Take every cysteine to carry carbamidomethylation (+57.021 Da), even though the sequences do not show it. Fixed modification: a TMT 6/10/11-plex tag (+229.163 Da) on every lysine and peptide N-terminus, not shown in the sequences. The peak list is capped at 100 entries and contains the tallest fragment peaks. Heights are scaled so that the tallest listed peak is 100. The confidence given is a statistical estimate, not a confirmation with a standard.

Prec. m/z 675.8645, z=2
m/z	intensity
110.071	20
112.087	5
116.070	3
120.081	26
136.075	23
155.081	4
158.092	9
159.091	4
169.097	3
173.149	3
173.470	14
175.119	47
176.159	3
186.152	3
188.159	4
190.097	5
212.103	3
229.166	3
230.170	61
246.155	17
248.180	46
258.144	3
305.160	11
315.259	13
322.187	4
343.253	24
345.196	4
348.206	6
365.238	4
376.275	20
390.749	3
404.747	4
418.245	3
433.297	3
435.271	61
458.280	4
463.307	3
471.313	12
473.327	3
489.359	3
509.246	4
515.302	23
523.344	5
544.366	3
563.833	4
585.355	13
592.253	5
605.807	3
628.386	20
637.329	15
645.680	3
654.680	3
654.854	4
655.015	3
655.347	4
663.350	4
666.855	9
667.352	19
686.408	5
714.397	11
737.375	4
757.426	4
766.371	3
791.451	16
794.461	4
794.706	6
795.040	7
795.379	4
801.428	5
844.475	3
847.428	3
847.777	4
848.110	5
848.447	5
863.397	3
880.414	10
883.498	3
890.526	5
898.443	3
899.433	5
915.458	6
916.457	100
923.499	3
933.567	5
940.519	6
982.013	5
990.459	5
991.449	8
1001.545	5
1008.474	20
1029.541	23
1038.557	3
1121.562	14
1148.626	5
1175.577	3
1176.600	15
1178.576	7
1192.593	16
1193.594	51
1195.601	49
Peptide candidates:
* LQNESDLFR: near certain
Elemental formula: C56[13C]4H96N15[15N]O19
Monoisotopic mass: 1349.7142 Da
Explained intensity: 50%
Backbone bonds with an ion: 8 of 8
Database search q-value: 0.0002
Observed mass: 1349.714 Da
Order not fixed by the main ion series: none
Assignments: 175.119 (y_1), 322.187 (y_2), 435.271 (y_3), 637.329 (y_5), 766.371 (y_6), 880.414 (y_7), 1008.474 (y_8), 343.253 (b_1), 471.313 (b_2), 585.355 (b_3), 714.397 (b_4), 801.428 (b_5), 916.457 (b_6), 1029.541 (b_7), 1176.600 (b_8), 158.092 (y_1-NH3), 305.160 (y_2-NH3), 418.245 (y_3-NH3), 990.459 (y_8-H2O), 991.449 (y_8-NH3), 898.443 (b_6-H2O), 899.433 (b_6-NH3), 315.259 (a_1), 1001.545 (a_7), 666.855 (prec-H2O²⁺), 667.352 (prec-NH3²⁺), 112.087 (immonium R-NH3), 120.081 (immonium F), 230.170 (whole tag)

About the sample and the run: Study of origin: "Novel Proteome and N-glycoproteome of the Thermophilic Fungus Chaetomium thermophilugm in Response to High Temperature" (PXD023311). Organism(s): Thermochaetoides thermophila. Experimental condition: strain: CGMCC 3.17990; material: mycelium; medium: CCM medium; time: 3 days growth; temperature: 30, 50 and 55 °C mixed in one TMT set; fraction: 15. Digestion: trypsin. MS/MS on Q Exactive Plus, fragmentation by HCD.